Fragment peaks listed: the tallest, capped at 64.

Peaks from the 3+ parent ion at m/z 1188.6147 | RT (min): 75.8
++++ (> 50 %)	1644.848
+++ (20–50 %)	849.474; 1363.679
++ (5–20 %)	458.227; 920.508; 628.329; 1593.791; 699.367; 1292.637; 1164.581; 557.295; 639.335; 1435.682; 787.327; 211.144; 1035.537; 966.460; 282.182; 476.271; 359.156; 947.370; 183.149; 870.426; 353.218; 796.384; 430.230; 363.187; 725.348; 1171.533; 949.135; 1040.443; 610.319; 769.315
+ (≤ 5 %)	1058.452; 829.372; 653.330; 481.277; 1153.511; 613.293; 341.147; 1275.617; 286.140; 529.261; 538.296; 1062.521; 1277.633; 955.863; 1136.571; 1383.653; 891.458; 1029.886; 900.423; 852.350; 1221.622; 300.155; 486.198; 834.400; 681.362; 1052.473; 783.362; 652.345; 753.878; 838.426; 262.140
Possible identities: {"ADTAVVAAGNPNNLVDALAAAPLAAQEDAPIYLTDK": "99%"}
Precursor mass error: +1.9 ppm | Share of listed intensity explained: 72% | Bond coverage: 18 of 35 | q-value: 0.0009 | Neutral mass: 3562.822 Da | Cleavage: one end was not made by the enzyme | Order not shown by the fragments: A1-A4, G9-N10, P11-A17, L18-A21, P22-A24, P30-I31, D35-K36
Fragment matches: 183.149 is internal PL-CO | 211.144 is internal PL | 262.140 is y2 | 282.182 is internal APL | 286.140 is internal VDA | 300.155 is internal DAL | 341.147 is b4-H2O | 353.218 is internal AAPL | 359.156 is b4 | 363.187 is y3 | 430.230 is a5 | 458.227 is b5 | 476.271 is y4 | 481.277 is internal PLAAQ | 538.296 is internal PNNLV | 557.295 is b6 | 610.319 is b7-H2O | 628.329 is b7 | 639.335 is y5 | 653.330 is internal PNNLVD | 681.362 is b8-H2O | 699.367 is b8 | 849.474 is y7 | 870.426 is b10 | 920.508 is y8 | 1035.537 is y9 | 1164.581 is y10 | 1275.617 is y11-NH3 | 1292.637 is y11 | 1363.679 is y12 | 1593.791 is b17 | 1644.848 is y15

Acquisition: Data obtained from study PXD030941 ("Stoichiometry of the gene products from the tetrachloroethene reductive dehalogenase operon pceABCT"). Protease for the digest: trypsin. The instrument in this experiment was Orbitrap Exploris 480.